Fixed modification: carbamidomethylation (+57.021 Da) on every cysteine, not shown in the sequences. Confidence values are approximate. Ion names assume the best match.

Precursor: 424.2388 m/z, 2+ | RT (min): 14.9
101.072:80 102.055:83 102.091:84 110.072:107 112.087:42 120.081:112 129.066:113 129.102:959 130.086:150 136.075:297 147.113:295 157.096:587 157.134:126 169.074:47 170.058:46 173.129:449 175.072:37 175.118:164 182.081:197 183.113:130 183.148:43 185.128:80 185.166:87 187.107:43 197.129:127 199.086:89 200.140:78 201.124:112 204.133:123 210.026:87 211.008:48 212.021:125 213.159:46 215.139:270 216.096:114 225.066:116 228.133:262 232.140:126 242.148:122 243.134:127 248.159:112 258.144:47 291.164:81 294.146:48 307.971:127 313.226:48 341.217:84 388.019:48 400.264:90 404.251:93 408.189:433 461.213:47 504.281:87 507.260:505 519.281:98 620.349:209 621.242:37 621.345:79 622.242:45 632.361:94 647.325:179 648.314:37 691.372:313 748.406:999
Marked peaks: 748.41 is y7 | 129.10 is a2 | 157.10 is b2 | 507.26 is y4 | 408.19 is y3 | 691.37 is y6 | 147.11 is y1 | 228.13 is b3 | 620.35 is y5 | 130.09 is y1-NH3 | 157.13 is internal AL-CO | 242.15 is internal GAL | 129.07 is internal GA | 248.16 is y2 | 185.17 is internal LV-CO | 341.22 is b4 | 101.07 is internal GA-CO | 185.13 is internal AL | 200.14 is a3 | 213.16 is internal LV
Proposed peptide: VGALVCTK - 99%
Formula: C36H66N10O11S
Backbone bonds with an ion: 7 of 7
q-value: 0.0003
Source protein: Uncharacterized sugar kinase YdjE (ydjE, O34768)
Species: Bacillus subtilis
Precursor neutral mass: 846.463 Da

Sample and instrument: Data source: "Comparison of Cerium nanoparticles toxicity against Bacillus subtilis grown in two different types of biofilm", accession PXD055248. Sample source (organism): Bacillus subtilis. Experimental condition: strain: NCIB3610. Peptides were generated by digestion with trypsin. The instrument in this experiment was Q Exactive.